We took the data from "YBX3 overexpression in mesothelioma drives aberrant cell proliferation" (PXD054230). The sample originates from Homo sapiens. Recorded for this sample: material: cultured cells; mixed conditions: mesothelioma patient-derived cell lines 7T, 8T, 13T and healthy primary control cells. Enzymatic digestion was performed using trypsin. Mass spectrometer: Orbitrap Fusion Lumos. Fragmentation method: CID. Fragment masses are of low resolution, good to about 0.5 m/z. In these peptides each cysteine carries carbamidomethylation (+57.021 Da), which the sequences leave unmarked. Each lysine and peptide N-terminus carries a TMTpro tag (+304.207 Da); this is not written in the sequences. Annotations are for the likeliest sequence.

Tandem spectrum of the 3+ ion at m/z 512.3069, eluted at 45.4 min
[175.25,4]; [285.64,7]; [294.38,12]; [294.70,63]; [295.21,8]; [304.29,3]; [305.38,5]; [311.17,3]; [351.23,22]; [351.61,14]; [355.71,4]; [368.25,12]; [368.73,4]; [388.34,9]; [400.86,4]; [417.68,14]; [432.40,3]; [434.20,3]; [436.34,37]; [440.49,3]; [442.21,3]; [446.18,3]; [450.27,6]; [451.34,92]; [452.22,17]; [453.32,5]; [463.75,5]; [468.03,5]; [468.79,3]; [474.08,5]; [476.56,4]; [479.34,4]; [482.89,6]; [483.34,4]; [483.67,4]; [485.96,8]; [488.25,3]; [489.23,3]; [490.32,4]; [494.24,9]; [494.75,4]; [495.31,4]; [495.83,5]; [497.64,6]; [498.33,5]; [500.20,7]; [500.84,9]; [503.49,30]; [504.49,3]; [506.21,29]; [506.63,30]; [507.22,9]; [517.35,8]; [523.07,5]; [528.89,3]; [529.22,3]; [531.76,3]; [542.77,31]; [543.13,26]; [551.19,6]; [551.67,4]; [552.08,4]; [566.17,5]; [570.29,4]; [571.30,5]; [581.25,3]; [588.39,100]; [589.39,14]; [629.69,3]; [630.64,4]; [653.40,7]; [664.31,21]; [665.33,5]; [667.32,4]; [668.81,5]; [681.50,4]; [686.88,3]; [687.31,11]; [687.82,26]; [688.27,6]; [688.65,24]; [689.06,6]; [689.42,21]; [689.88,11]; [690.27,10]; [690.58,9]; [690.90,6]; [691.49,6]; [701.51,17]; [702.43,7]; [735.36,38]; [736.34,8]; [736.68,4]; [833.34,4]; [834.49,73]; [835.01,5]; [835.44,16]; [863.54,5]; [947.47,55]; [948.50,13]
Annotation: 294.70 is y2^2+; 351.23 is y3^2+; 368.25 is b4^2+ or y7^3+; 417.68 is b5^2+; 434.20 is b1; 436.34 is y5^2+; 451.34 is y1; 452.22 is y1 M+1; 500.84 is y6^2+; 506.63 is precursor-H2O^3+; 517.35 is b2-H2O; 542.77 is b7^2+; 588.39 is y2; 589.39 is y2 M+1; 664.31 is b3; 665.33 is b3 M+1; 701.51 is y3; 702.43 is y3 M+1; 735.36 is b4; 736.34 is b4 M+1; 834.49 is b5; 947.47 is b6; 948.50 is b6 M+1
Peptide: ETEAVIHK - 99%
Modifications: only the fixed ones; Calculated monoisotopic mass: 1533.9012 Da; Precursor mass error: -1.5 ppm; Cleavages seen: 7 of 7; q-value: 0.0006; From protein: Dynein axonemal assembly factor 5 (DNAAF5, Q86Y56); Location: 827-834; Taxon: Homo sapiens